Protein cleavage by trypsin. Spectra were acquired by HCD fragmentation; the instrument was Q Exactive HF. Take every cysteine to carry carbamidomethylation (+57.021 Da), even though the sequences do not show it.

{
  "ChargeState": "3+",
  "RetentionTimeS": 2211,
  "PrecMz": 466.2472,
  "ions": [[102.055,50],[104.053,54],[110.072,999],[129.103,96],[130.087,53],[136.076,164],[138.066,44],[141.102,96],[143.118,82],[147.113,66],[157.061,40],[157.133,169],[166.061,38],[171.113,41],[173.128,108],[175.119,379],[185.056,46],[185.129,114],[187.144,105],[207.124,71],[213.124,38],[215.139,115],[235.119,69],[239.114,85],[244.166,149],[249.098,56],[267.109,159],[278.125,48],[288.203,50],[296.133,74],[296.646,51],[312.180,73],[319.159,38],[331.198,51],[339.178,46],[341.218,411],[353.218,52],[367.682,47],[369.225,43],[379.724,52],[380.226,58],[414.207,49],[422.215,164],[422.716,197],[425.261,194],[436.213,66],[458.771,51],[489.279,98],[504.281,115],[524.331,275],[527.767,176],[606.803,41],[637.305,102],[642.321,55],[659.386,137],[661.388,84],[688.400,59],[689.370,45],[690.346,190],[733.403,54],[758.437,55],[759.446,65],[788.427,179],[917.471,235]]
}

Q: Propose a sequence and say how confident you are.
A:
#1 LASAHEEGLSNLR | 0.99

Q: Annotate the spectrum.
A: 102.055 -> immonium E, 110.072 -> immonium H, 157.133 -> a(2), 175.119 -> y(1), 185.129 -> b(2), 244.166 -> a(3), 288.203 -> y(2), 489.279 -> y(4), 527.767 -> y(9)(2+), 606.803 -> y(11)(2+), 642.321 -> y(12)(2+), 659.386 -> y(6), 788.427 -> y(7), 917.471 -> y(8)

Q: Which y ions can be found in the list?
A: y1, y2, y4, y6, y7, y8, y9, y11 and y12.